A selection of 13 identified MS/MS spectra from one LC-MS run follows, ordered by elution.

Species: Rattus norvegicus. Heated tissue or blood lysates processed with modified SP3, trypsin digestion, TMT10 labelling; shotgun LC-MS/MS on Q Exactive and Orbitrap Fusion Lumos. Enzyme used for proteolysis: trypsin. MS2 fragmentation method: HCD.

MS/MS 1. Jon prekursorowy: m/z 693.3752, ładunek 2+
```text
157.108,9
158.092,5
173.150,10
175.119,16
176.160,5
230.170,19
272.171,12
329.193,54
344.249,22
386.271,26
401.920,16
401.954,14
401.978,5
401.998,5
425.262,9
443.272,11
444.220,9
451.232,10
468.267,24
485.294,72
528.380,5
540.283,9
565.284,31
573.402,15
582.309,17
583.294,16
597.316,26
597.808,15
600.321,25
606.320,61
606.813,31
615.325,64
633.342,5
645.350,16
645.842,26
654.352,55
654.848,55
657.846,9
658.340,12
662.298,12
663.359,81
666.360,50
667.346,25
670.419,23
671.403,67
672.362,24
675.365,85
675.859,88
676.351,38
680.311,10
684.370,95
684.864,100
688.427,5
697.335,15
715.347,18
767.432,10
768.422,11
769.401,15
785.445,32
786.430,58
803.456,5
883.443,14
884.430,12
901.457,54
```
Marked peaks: y1 (175.12), y2 (272.17), y3 (329.19), y4 (485.29), y5 (600.32), y6 (715.35), b1 (386.27), b4 (671.40), b5 (786.43), b6 (901.46), b6++ (451.23), b9++ (606.32), y1-H2O (157.11), y1-NH3 (158.09), y4-NH3 (468.27), y5-H2O (582.31), y5-NH3 (583.29), y6-H2O (697.34), b5-H2O (768.42), b5-NH3 (769.40), b6-H2O (883.44), b6-NH3 (884.43), b9-H2O++ (597.32), b9-NH3++ (597.81), a3 (528.38), precursor-H2O++ (684.37), precursor-NH3++ (684.86), tag ion (230.17)
Best candidate: [TMT6plex]-RGLDDDRGPR
Conf.: 99%
Chemical formula: C53[13C]4H97N20[15N]O19; Bond coverage: 7 of 9

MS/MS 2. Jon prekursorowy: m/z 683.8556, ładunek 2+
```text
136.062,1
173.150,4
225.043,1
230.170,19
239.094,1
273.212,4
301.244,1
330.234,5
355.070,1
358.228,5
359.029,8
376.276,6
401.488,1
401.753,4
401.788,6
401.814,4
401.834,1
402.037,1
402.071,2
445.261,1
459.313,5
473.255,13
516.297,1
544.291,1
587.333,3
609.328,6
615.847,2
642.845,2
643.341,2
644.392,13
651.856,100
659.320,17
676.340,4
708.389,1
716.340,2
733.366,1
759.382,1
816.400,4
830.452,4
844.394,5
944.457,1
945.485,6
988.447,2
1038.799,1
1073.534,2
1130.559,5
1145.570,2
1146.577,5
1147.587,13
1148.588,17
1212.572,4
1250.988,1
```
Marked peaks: y1 (376.28), y4 (708.39), b1 (358.23), b2 (473.26), b3 (544.29), b4 (659.32), b5 (716.34), b6 (844.39), y2-CH4SO (459.31), y4-CH4SO (644.39), y6-CH4SO (830.45), y7-CH4SO (945.49), a1 (330.23), a2 (445.26), a3 (516.30), a6 (816.40), precursor-CH4SO++ (651.86), tag ion (230.17)
Best candidate: [TMT6plex]-QDADGQM[Oxidation]K[TMT6plex]
Conf.: 99%
Chemical formula: C50[13C]8H97N13[15N]2O20S; Bond coverage: 7 of 7

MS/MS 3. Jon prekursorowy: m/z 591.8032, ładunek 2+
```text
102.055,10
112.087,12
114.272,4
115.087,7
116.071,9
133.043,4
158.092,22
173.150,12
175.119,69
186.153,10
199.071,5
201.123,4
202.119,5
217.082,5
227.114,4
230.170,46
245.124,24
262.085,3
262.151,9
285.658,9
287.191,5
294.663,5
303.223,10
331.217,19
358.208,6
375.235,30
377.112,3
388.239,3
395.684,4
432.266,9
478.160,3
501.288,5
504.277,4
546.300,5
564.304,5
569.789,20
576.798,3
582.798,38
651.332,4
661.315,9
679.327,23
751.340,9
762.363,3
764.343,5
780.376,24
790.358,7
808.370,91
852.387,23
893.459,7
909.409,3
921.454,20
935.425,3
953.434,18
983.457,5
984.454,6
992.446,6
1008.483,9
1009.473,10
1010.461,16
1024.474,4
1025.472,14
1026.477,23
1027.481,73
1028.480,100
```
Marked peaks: y1 (175.12), y2 (262.15), y3 (375.24), y4 (504.28), y6 (751.34), y7 (852.39), b1 (331.22), b2 (432.27), b4 (679.33), b5 (808.37), b6 (921.45), b7 (1008.48), y1-NH3 (158.09), y2-NH3 (245.12), y3-NH3 (358.21), b4-H2O (661.32), b5-H2O (790.36), a1 (303.22), a3 (564.30), a4 (651.33), a5 (780.38), a6 (893.46), precursor-H2O++ (582.80), int SE-H2O (199.07), int IS (201.12), int SE (217.08), int TC[Carbamidomethyl] (262.09), int C[Carbamidomethyl]SE (377.11), int TC[Carbamidomethyl]SE (478.16), immonium E (102.06), immonium R-NH3 (112.09), immonium C(cam) (133.04), tag ion (230.17)
Best candidate: [TMT6plex]-TTC[Carbamidomethyl]SEISR
Conf.: 99%
Chemical formula: C44[13C]4H84N13[15N]O18S; Bond coverage: 6 of 7

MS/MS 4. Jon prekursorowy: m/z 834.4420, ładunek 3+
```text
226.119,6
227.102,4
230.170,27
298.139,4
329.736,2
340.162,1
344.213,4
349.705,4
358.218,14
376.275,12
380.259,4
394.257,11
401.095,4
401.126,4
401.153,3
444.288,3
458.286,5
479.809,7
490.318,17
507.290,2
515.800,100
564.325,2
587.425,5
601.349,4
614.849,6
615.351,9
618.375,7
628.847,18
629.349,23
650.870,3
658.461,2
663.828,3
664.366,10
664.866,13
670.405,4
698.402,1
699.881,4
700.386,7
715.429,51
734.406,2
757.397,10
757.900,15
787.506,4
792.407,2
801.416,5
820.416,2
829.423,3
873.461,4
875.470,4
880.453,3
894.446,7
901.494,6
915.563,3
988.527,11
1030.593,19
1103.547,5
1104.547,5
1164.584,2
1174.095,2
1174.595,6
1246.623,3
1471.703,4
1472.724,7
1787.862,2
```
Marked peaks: y1 (376.28), y2 (490.32), y3 (618.38), y4 (715.43), y4++ (358.22), y6 (901.49), y7 (988.53), y8 (1103.55), y9 (1174.60), b1 (587.43), b2 (658.46), b2++ (329.74), b3 (787.51), b3++ (394.26), b4 (915.56), b4++ (458.29), b5 (1030.59), b5++ (515.80), b6++ (564.33), b7++ (628.85), b8++ (664.37), b9++ (699.88), b10++ (757.40), b12++ (829.42), y3-NH3 (601.35), y4-NH3 (698.40), y4-NH3++ (349.71), b5-NH3++ (507.29), b11-NH3++ (792.41), b12-H2O++ (820.42), int PQ (226.12), int PE (227.10), int PEA (298.14), int PQN (340.16), tag ion (230.17), b7++ isotope (629.35), b8++ isotope (664.87), b9++ isotope (700.39), b10++ isotope (757.90), y8 isotope (1104.55)
Best candidate: [TMT6plex]-K[TMT6plex]AEQDPEAADSGEPQNK[TMT6plex]
Conf.: 99%
Chemical formula: C97[13C]12H176N25[15N]3O38; Bond coverage: 16 of 16

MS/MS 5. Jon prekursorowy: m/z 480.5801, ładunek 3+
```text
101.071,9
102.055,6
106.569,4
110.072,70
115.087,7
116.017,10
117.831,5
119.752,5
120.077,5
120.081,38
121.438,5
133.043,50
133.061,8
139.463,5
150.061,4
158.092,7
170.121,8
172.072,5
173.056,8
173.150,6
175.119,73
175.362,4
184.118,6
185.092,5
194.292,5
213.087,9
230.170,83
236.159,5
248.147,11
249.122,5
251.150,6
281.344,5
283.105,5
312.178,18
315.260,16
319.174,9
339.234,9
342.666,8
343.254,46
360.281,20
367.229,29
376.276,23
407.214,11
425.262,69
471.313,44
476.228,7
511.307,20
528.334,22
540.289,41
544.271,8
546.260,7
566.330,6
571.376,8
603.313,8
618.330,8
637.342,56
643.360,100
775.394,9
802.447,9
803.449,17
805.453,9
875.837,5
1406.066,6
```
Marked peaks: y1 (175.12), y2 (312.18), y3 (425.26), y4 (540.29), y5 (637.34), y5++ (319.17), b1 (343.25), b2 (471.31), b3 (528.33), b4 (643.36), y1-NH3 (158.09), b3-NH3 (511.31), a1 (315.26), int GD (173.06), int PD-CO (185.09), int PD (213.09), int LH (251.15), immonium Q (101.07), immonium H (110.07), immonium C(cam) (133.04), tag ion (230.17)
Best candidate: [TMT6plex]-LQGDC[Carbamidomethyl]PDLHR
Conf.: 99%
Chemical formula: C57[13C]4H99N18[15N]O19S; Bond coverage: 9 of 9

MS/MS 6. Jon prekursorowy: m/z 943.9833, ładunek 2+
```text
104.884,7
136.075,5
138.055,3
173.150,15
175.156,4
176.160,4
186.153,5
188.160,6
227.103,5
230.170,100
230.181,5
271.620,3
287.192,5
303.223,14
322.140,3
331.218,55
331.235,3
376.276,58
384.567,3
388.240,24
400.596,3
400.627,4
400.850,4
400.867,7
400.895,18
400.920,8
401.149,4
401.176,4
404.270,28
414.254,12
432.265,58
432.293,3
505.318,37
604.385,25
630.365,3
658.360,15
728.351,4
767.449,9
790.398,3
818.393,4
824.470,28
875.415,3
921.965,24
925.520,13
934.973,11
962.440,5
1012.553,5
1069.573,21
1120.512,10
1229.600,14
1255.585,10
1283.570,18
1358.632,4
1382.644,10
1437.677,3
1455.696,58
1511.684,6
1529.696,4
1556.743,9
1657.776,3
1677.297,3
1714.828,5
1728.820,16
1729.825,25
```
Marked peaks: y1 (376.28), y2 (505.32), y3 (604.39), y4 (767.45), y5 (824.47), y6 (925.52), y7 (1012.55), y8 (1069.57), y9 (1229.60), y10 (1358.63), y11 (1455.70), y11++ (728.35), y12 (1556.74), b1 (331.22), b2 (432.27), b4 (658.36), b5 (818.39), b6 (875.42), b7 (962.44), b9 (1120.51), b10 (1283.57), b11 (1382.64), b12 (1511.68), y11-H2O (1437.68), b2-H2O (414.25), a1 (303.22), a2 (404.27), a4 (630.37), a5 (790.40), a10 (1255.59), precursor-H2O++ (934.97), int PE (227.10), int TGY (322.14), immonium Y (136.08), tag ion (230.17)
Best candidate: [TMT6plex]-TTPEC[Carbamidomethyl]GSTGYVEK[TMT6plex]
Conf.: 99%
Chemical formula: C75[13C]8H133N17[15N]2O28S; Bond coverage: 12 of 12

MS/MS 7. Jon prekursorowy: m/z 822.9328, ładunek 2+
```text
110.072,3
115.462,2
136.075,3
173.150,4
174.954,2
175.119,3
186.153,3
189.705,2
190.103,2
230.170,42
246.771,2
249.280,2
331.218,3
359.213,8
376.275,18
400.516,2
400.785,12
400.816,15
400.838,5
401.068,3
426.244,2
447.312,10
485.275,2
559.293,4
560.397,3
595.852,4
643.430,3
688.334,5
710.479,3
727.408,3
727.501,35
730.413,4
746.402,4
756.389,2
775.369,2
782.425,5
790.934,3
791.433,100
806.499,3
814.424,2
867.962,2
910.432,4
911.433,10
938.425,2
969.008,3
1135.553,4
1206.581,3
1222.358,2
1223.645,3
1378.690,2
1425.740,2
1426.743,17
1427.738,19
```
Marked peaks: y1 (376.28), y2 (447.31), y3 (560.40), b1 (359.21), b3 (559.29), b4 (688.33), b5 (775.37), b6 (938.43), y4-CH4SO (643.43), y5-CH4SO (806.50), a1 (331.22), a6 (910.43), precursor-CH4SO++ (790.93), precursor-NH3++ (814.42), immonium Y (136.08), tag ion (230.17)
Best candidate: [TMT6plex]-EAEESYM[Oxidation]LAK[TMT6plex]
Conf.: 90%
Chemical formula: C66[13C]8H119N13[15N]2O24S; Bond coverage: 8 of 9

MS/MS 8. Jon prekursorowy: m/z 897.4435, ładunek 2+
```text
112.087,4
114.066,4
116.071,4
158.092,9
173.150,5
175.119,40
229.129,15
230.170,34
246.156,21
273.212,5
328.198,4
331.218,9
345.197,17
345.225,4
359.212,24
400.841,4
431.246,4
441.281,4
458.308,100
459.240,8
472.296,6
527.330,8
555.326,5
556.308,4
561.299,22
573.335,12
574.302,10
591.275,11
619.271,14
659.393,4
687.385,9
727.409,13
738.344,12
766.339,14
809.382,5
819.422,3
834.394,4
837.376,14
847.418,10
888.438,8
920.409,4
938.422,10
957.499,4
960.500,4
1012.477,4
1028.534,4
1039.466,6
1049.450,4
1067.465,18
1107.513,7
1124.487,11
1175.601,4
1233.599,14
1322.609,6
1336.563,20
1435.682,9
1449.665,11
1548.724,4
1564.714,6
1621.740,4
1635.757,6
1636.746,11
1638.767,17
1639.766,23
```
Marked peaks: y1 (175.12), y2 (246.16), y3 (345.23), y4 (458.31), b1 (345.20), b2 (459.24), b3 (619.27), b4 (766.34), b5 (837.38), b6 (938.42), b7 (1067.47), b8 (1124.49), y1-NH3 (158.09), y2-NH3 (229.13), y3-NH3 (328.20), y4-NH3 (441.28), y5-NH3 (555.33), b6-H2O (920.41), b7-H2O (1049.45), a2 (431.25), a3 (591.28), a4 (738.34), a5 (809.38), a7 (1039.47), precursor-NH3++ (888.44), immonium R-NH3 (112.09), tag ion (230.17)
Best candidate: [TMT6plex]-DNC[Carbamidomethyl]FATEGPNLVAR as its M+1 isotope
Conf.: 90%
Chemical formula: C73[13C]4H122N21[15N]O25S; Bond coverage: 12 of 13
Apparently also in the isolation window: [TMT6plex]-ETNLC[Carbamidomethyl]LSADVSEAR, 2+, precursor 897.45. Ions: y5 (561.30), b3 (574.30), b4 (687.39), y8 (834.39), b5 (847.42), b6 (960.50), y10 (1107.51), b9 (1233.60), y13 (1435.68)

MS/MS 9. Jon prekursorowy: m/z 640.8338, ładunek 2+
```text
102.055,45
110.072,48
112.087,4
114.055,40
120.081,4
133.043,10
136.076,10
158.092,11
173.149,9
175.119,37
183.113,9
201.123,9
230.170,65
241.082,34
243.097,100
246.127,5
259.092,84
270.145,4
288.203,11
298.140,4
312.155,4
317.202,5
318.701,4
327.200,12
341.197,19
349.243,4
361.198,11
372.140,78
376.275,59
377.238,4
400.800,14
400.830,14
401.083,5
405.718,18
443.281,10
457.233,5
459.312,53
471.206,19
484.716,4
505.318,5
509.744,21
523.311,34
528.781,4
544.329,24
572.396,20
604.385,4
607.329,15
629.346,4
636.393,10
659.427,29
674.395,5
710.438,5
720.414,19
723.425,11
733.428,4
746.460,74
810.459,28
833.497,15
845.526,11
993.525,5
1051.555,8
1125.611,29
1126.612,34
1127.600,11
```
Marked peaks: y1 (376.28), y2 (523.31), y3 (636.39), y4 (723.43), y5 (810.46), b1 (114.06), b2 (243.10), b3 (372.14), b4 (471.21), y2-CH4SO (459.31), y3-CH4SO (572.40), y4-CH4SO (659.43), y5-CH4SO (746.46), y6-CH4SO (845.53), immonium E (102.06), tag ion (230.17)
Best candidate: [Acetyl]-AEEVSSLM[Oxidation]K[TMT6plex]
Conf.: 99%
Chemical formula: C51[13C]4H94N11[15N]O20S; Bond coverage: 8 of 8

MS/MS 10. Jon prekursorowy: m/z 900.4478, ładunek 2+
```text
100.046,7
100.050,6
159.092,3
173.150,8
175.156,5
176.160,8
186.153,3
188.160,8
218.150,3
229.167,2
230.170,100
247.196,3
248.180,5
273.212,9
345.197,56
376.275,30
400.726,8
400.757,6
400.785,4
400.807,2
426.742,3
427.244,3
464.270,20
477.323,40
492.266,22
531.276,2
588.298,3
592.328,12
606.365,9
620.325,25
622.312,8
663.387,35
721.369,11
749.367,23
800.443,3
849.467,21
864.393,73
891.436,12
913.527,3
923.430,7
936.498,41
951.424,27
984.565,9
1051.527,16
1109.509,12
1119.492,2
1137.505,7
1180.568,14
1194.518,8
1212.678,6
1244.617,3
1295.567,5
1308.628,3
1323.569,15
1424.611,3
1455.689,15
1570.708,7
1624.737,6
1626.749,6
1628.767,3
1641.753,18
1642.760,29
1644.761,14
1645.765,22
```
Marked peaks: y1 (376.28), y2 (477.32), y3 (606.37), y4 (663.39), y5 (849.47), y6 (936.50), y7 (1051.53), y8 (1180.57), y9 (1308.63), y10 (1455.69), b1 (345.20), b2 (492.27), b3 (620.33), b4 (749.37), b5 (864.39), b6 (951.42), b7 (1137.51), b8 (1194.52), b9 (1323.57), b10 (1424.61), b7-H2O (1119.49), a2 (464.27), a3 (592.33), a4 (721.37), a6 (923.43), a7 (1109.51), a9 (1295.57), precursor-H2O++ (891.44), immonium W (159.09), tag ion (230.17)
Best candidate: [TMT6plex]-DFQEDSWGETK[TMT6plex]
Conf.: 99%
Chemical formula: C74[13C]8H120N16[15N]2O27; Bond coverage: 10 of 10

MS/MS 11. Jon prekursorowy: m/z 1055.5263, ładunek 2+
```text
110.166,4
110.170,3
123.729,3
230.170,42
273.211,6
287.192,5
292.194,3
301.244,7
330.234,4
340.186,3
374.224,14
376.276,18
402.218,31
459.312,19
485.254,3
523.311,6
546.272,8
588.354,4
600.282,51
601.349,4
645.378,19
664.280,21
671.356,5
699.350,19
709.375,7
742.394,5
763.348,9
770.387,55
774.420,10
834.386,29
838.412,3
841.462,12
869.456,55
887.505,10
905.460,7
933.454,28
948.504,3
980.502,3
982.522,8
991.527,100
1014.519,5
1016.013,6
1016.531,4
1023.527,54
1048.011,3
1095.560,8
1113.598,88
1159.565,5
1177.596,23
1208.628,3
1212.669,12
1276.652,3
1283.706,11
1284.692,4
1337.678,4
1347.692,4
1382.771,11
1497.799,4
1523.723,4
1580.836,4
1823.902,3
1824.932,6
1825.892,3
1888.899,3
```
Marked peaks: y1 (376.28), y2 (523.31), y4 (709.38), y5 (838.41), y8 (1177.60), y10 (1347.69), b1 (287.19), b2 (402.22), b4 (664.28), b5 (763.35), b6 (834.39), b7 (933.45), y2-CH4SO (459.31), y3-CH4SO (588.35), y4-CH4SO (645.38), y5-CH4SO (774.42), y6-CH4SO (887.51), y8-CH4SO (1113.60), y9-CH4SO (1212.67), y10-CH4SO (1283.71), y11-CH4SO (1382.77), y12-CH4SO (1497.80), b3-CH4SO (485.25), b4-CH4SO (600.28), b5-CH4SO (699.35), b6-CH4SO (770.39), b7-CH4SO (869.46), b10-CH4SO (1208.63), b11-CH4SO (1337.68), a2 (374.22), a7 (905.46), precursor-CH4SO++ (1023.53), int PEI (340.19), tag ion (230.17)
Best candidate: [TMT6plex]-GDM[Oxidation]DVAVPEIEGEM[Oxidation]K[TMT6plex]
Conf.: 99%
Chemical formula: C83[13C]8H150N18[15N]2O32S2; Bond coverage: 10 of 14

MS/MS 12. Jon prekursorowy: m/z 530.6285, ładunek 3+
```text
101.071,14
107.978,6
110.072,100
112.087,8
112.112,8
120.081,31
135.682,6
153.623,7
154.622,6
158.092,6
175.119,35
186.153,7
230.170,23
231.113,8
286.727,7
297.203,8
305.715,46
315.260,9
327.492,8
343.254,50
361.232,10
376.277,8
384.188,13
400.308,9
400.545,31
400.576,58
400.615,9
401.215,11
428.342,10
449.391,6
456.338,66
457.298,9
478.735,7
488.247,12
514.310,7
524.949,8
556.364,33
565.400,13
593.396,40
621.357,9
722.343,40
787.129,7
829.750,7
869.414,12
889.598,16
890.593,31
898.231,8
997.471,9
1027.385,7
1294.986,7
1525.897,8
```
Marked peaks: y1 (175.12), y3 (401.22), y4 (488.25), y6 (722.34), y7 (869.41), y8 (997.47), b1 (343.25), b2 (456.34), b3 (593.40), b3++ (297.20), b4++ (361.23), y1-NH3 (158.09), y3-NH3 (384.19), a1 (315.26), a2 (428.34), a3 (565.40), precursor-NH3+++ (524.95), immonium Q (101.07), immonium H (110.07), immonium R-NH3 (112.09), immonium F (120.08), tag ion (230.17)
Best candidate: [TMT6plex]-LLHQFSFSPER
Conf.: 99%
Chemical formula: C71[13C]4H113N18[15N]O19; Bond coverage: 8 of 10

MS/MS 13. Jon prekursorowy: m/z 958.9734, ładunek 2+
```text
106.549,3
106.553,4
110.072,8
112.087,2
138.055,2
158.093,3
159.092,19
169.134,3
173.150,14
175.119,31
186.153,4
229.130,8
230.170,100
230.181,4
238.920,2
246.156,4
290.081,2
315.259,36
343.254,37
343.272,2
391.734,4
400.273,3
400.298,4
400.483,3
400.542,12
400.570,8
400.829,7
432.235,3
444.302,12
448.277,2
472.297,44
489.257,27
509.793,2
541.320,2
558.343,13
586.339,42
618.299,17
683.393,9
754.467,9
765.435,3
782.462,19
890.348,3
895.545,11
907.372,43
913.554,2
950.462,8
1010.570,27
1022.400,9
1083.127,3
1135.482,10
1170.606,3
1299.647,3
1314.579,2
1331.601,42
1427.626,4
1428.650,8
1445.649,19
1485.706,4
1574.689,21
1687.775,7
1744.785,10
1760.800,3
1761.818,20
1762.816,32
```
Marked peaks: y1 (175.12), y2 (246.16), y3 (432.24), y4 (489.26), y5 (618.30), y7 (907.37), y8 (1022.40), y9 (1135.48), y11 (1331.60), y12 (1445.65), y13 (1574.69), b1 (343.25), b2 (472.30), b3 (586.34), b4 (683.39), b5 (782.46), b6 (895.55), b7 (1010.57), b8 (1170.61), b9 (1299.65), b11 (1485.71), y1-NH3 (158.09), y2-NH3 (229.13), y7-NH3 (890.35), y11-NH3 (1314.58), y12-H2O (1427.63), b5-NH3 (765.44), a1 (315.26), a2 (444.30), a3 (558.34), a5 (754.47), precursor-NH3++ (950.46), int C[Carbamidomethyl]E (290.08), immonium R-NH3 (112.09), immonium W (159.09), tag ion (230.17)
Best candidate: [TMT6plex]-IENPVLDC[Carbamidomethyl]EEGWAR
Conf.: 99%
Chemical formula: C80[13C]4H130N21[15N]O27S; Bond coverage: 13 of 13